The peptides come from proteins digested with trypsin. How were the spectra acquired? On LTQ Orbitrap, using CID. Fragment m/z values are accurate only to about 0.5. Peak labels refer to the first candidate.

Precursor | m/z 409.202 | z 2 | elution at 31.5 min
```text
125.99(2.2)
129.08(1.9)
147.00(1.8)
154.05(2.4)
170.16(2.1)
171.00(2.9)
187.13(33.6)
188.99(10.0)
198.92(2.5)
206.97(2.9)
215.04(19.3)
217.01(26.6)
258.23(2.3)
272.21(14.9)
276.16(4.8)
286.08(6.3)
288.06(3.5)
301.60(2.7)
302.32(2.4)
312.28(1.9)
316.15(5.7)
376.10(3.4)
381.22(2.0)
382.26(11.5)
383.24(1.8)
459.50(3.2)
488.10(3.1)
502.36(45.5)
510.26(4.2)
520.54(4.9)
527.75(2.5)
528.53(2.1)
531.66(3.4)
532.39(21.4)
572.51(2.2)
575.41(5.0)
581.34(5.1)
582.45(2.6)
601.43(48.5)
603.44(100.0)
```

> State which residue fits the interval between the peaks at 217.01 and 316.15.
The gap comes to 99.14. The residue that fits is valine (V), residue mass 99.07.

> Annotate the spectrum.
{"y2": 276.16, "y4": 502.36, "y5": 601.43, "b2": 217.01, "b3": 316.15, "y1-H2O": 129.08, "y2-H2O": 258.23, "a2": 188.99, "a3": 288.06}

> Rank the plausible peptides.
SEVPEEK
Reliability: probable, 90%

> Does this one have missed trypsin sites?
It has none.

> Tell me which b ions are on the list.
b2 and b3.

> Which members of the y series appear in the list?
y2, y4 and y5.